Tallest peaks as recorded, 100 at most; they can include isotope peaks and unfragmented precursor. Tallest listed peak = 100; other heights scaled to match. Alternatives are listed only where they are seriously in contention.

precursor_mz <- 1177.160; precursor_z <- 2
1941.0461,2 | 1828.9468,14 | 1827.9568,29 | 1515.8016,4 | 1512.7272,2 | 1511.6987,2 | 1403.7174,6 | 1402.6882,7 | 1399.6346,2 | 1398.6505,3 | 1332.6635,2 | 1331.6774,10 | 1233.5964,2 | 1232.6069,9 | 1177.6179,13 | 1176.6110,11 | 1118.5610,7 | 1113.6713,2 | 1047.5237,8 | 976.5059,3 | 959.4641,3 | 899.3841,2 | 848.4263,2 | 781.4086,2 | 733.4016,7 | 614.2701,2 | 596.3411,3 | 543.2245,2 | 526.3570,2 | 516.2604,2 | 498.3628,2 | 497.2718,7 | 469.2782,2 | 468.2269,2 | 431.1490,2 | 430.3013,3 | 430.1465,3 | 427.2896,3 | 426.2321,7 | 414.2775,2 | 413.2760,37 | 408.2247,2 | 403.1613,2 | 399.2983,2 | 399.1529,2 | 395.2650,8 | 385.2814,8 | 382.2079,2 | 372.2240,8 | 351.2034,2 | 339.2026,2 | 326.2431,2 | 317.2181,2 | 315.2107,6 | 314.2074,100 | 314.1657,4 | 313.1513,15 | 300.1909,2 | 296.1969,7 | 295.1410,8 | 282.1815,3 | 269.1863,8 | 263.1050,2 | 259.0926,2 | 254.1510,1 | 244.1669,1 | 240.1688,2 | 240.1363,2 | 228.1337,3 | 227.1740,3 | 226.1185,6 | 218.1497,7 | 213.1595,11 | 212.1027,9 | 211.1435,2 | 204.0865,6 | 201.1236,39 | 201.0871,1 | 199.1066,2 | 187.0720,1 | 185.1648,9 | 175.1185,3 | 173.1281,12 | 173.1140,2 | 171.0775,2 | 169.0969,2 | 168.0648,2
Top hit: SLLVIPNTLAVNAAQDSTDLVAK
Estimated confidence: confident, 99%
Runners-up: none
Modified residues: none | Calculated mass: 2352.2900 Da | Explained intensity: 74% | Cleavages seen: 15 of 22 | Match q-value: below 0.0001 | Protein match: T-complex protein 1 subunit alpha (TCP1, A0ABI7Z4U7) | Location: 458-480 | Taxon: Felis catus | Order taken from the database: S1-L2, P6-T8, L9-A10, S17-D19, A22-K23
Interpreted peaks: 173.1281 a2, 185.1648 int LV-CO, 201.1236 b2, 211.1435 int IP, 212.1027 int PN, 213.1595 int LV, 218.1497 y2, 227.1740 int LL, 295.1410 int PNT-H2O, 296.1969 b3-H2O, 300.1909 y3-NH3, 313.1513 int PNT, 314.2074 b3, 315.2107 b3 13C, 317.2181 y3, 326.2431 int LLV, 385.2814 a4, 395.2650 b4-H2O, 413.2760 b4, 414.2775 b4 13C, 426.2321 int IPNT, 430.3013 y4, 497.2718 int PNTLA, 498.3628 a5, 526.3570 b5, 596.3411 int PNTLAV, 733.4016 y7, 848.4263 y8, 959.4641 y9-NH3, 976.5059 y9, 1047.5237 y10, 1118.5610 y11, 1232.6069 y12, 1331.6774 y13, 1515.8016 y15, 1827.9568 y18, 1828.9468 y18 13C, 1941.0461 y19

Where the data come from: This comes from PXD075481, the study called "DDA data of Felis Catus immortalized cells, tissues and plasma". Taxonomy: Felis catus. The sample: material: brain tissue; health: healthy. Digestion was done with trypsin. For these measurements the instrument was Q Exactive HF and fragmentation was done by HCD.